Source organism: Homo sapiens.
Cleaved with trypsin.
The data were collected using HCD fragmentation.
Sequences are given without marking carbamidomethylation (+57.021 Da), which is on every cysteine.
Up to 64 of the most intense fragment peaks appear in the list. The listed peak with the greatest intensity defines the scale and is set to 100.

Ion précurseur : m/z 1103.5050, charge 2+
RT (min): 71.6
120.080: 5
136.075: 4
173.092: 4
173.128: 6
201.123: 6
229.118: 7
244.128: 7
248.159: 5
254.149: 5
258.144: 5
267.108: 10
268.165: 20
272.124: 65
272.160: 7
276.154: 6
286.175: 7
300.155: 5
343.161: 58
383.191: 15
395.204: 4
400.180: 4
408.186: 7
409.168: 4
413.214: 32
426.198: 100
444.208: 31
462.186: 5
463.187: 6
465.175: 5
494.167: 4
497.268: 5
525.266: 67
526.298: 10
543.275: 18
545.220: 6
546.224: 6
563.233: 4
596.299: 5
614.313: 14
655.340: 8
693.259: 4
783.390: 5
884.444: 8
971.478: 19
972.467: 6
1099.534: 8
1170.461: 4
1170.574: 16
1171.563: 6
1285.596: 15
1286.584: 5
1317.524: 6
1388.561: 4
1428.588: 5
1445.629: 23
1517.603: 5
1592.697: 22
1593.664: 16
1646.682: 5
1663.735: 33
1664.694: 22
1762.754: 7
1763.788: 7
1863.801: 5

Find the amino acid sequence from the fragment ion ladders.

The precursor has m/z 1103.5050 and charge 2+, which gives a neutral mass of 2204.995 Da.

The y ladder begins at 19.018 (water plus a proton) and is read from the C-terminus:
y2 276.154: +257.136 = perhaps A + W, or E + K, or R + T (order unknown)
y3 413.214: +137.060 = H
y4 526.298: +113.084 = L/I
y5 655.340: +129.042 = E
y7 884.444: +229.104 = perhaps Q + T (order unknown)
y8 971.478: +87.034 = S
y9 1099.534: +128.056 = Q
y10 1170.574: +71.040 = A
y11 1285.596: +115.022 = D
y12 1445.629: +160.033 = C(+57.02)
y13 1592.697: +147.068 = F
y14 1663.735: +71.038 = A
Step from the final y ion to the whole peptide (MH+): 542.27 = a stretch of undetermined residues

The b series goes from the N-terminus, and its starting value is a proton (1.007):
b2 272.124: +271.117 = perhaps D + R (order unknown)
b3 343.161: +71.037 = A
b4 444.208: +101.047 = T
b5 543.275: +99.067 = V
b6 614.313: +71.038 = A

The steps fix [gap 271.117]ATVAFCDAQS[gap 229.104]ELH[gap 257.136], where a mass stands for residues that they leave open. Read L as L or I.

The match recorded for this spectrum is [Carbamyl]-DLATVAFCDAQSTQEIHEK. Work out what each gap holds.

271.117: [Carbamyl]-DL, 271.117 by calculation
229.104: TQ, 229.106 by calculation
257.136: EK, 257.138 by calculation
The whole peptide comes to 2205.001 Da, against 2204.995 measured.

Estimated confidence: 99%
Matched peaks:
426.20  b(4)-H2O
525.27  b(5)-H2O
272.12  b(2)
343.16  b(3)
1663.74  y(14)
413.21  y(3)
444.21  b(4)
1445.63  y(12)
1592.70  y(13)
268.17  internal-LAT-H2O
971.48  y(8)
543.28  b(5)
1170.57  y(10)
1285.60  y(11)
614.31  b(6)
526.30  y(4)
267.11  internal-HE
884.44  y(7)
1099.53  y(9)
655.34  y(5)
272.16  internal-ATV
244.13  a(2)
286.18  internal-LAT
276.15  y(2)
173.13  internal-TV-CO
201.12  internal-TV
120.08  immonium F
254.15  internal-ATV-H2O
258.14  y(2)-H2O
596.30  b(6)-H2O
494.17  internal-AFCD
173.09  internal-AT
395.20  y(3)-H2O